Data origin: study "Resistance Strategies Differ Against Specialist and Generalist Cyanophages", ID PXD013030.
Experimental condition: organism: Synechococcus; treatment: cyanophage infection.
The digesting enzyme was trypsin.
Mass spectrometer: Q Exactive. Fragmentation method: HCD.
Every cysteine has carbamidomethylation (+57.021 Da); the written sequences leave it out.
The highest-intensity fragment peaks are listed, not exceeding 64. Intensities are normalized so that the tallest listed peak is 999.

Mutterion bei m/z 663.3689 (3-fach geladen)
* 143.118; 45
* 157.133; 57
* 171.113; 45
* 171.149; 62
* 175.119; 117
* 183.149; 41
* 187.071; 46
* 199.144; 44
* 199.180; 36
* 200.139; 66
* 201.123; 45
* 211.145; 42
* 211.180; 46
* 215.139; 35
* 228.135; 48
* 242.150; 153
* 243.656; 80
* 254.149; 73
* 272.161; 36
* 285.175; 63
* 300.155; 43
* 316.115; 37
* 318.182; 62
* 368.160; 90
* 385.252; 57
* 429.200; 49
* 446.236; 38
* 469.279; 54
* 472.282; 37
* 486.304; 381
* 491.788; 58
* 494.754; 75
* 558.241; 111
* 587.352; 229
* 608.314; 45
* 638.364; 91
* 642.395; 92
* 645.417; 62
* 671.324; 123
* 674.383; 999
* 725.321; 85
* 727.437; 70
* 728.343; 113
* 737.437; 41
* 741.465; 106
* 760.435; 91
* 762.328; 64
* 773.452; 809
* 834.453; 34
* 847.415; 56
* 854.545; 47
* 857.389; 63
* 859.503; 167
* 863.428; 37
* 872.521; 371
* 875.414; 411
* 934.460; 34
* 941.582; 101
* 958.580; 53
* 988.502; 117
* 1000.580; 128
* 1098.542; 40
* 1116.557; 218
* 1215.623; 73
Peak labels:
143.118: a2
171.113: b2
171.149: int(VV-CO)
175.119: y1
183.149: int(PL-CO)
187.071: int(GE)
199.144: int(VV)
200.139: int(QV-CO)
211.145: int(PL)
215.139: int(LT)
228.135: int(QV)
242.150: int(LQ)
243.656: y4^2+
272.161: a3
285.175: y5-H2O^2+
300.155: b3
316.115: int(GEE)
318.182: int(LGF)
429.200: b4
469.279: y4-NH3
486.304: y4
491.788: y9-H2O^2+
558.241: b5
587.352: y5
671.324: b6
674.383: y6
728.343: b7
773.452: y7
847.415: a8
872.521: y8
875.414: b8
988.502: b9
1000.580: y9
1098.542: b10-H2O
1116.557: b10
1215.623: b11
Likeliest peptide: IGEEELGFLQVVSTPLTR
Match confidence: strong
Calculated monoisotopic mass: 1987.0626 Da
Intensity explained: 75%
Cleavages seen: 14 of 17
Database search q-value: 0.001
Stretches of unproven order: I1-G2, P15-T17